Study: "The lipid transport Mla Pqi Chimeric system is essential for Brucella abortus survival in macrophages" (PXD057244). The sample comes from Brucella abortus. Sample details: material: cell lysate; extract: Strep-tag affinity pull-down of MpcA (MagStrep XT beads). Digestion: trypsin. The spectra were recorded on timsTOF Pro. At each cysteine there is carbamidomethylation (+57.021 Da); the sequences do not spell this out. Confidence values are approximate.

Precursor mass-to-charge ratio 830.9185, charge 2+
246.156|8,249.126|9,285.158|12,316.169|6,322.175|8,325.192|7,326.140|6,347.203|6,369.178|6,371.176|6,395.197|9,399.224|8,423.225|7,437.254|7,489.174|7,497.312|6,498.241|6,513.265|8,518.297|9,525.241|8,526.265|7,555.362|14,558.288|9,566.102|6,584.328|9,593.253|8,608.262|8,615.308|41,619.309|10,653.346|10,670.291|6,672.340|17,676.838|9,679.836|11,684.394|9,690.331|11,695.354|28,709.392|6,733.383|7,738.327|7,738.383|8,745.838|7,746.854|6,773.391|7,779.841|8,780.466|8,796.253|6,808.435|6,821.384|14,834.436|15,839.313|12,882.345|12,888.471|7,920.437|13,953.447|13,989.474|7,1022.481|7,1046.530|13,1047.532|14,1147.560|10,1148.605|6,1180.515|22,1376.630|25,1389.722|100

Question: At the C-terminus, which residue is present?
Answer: Arginine (R)

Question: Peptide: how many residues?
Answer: 16 residues long.

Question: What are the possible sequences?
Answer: AEAPFVGTGM[Oxidation]EPIVAR 0.99

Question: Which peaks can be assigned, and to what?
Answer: y2+ (246.156), internal APF (316.169), b4+ (369.178), b5-H2O+ (498.241), y5+ (555.362), b6+ (615.308), b7+ (672.340), y6+ (684.394), y13++ (695.354), b8+ (773.391), y8+ (888.471), y10+ (1046.530), y10+ isotope (1047.532), y13+ (1389.722)
Apparently also in the isolation window: VANPVVELDGDEM[Oxidation]TR, charge 2, m/z 830.89; its peaks: b3+ (285.158), b7+ (709.392), y10+ (1180.515), y12+ (1376.630)